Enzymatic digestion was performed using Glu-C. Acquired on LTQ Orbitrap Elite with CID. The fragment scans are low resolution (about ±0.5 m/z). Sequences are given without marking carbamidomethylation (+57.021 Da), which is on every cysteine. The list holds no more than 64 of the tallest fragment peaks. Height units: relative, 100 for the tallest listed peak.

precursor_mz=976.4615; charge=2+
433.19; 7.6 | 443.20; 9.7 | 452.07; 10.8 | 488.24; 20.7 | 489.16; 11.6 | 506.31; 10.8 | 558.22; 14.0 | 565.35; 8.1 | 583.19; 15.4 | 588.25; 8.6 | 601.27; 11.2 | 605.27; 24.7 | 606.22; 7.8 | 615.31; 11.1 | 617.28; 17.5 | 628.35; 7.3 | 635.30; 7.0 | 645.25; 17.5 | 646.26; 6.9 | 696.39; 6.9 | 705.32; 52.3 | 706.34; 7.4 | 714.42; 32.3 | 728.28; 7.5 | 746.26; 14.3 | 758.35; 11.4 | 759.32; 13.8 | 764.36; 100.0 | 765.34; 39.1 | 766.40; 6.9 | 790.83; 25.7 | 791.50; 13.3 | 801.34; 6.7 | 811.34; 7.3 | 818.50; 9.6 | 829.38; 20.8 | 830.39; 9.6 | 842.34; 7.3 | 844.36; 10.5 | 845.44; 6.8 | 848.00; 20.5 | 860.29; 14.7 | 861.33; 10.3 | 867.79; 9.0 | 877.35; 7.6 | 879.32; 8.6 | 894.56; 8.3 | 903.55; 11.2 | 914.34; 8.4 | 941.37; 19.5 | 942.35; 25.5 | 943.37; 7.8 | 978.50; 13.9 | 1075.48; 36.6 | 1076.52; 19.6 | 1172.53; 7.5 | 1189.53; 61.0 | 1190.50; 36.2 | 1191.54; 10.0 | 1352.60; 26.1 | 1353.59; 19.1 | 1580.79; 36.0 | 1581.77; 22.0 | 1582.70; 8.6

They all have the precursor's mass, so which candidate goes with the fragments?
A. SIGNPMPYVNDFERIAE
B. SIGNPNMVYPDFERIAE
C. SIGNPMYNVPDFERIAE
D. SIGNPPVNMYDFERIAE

C
Matches among the b and y ions: 12 for A, 12 for B, 14 for C and 9 for D.

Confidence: 85%
Lower-ranked matches: SIGNPMYNPVDFERIAE (15%)
Assignments, assuming the first: y6 = 764.36; y10 = 1189.53; y6+i = 765.34; y9 = 1075.48; y10+i = 1190.50; y13 = 1580.79; y11 = 1352.60; y13²⁺ = 790.83; y13+i = 1581.77; y4 = 488.24; y14²⁺ = 848.00; y9+i = 1076.52; y11+i = 1353.59; y5 = 617.28; b6-NH3 = 583.19; b8-NH3 = 860.29; b7-NH3 = 746.26; y7 = 879.32; b8 = 877.35; y10-NH3 = 1172.53